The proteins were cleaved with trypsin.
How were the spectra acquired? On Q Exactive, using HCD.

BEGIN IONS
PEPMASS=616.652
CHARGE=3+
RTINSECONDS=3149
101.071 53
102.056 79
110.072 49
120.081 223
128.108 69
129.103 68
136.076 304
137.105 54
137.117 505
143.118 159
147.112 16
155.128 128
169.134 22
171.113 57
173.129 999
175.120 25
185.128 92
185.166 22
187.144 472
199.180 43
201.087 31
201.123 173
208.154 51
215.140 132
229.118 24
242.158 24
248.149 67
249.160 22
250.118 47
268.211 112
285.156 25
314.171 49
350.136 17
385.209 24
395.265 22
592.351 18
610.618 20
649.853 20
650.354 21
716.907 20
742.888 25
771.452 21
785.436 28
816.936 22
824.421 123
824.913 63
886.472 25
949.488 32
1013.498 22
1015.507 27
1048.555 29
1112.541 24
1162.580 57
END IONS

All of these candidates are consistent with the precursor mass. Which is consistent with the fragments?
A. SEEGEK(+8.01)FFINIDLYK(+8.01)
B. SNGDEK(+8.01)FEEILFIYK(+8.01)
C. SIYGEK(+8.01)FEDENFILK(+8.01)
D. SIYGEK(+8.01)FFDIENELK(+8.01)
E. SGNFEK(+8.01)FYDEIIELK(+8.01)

Answer: C

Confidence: 99%
Fragment annotation:
* 155.128 = y1
* 268.211 = y2
* 771.452 = y6
* 886.472 = y7
* 1015.507 = y8
* 1162.580 = y9
* 649.853 = y10^2
* 742.888 = y12^2
* 824.421 = y13^2
* 201.123 = b2
* 137.117 = y1-18
* 173.129 = a2
* 350.136 = internal-YGE
* 102.056 = imm E
* 120.081 = imm F
* 136.076 = imm Y
* 650.354 = y10^2 M+1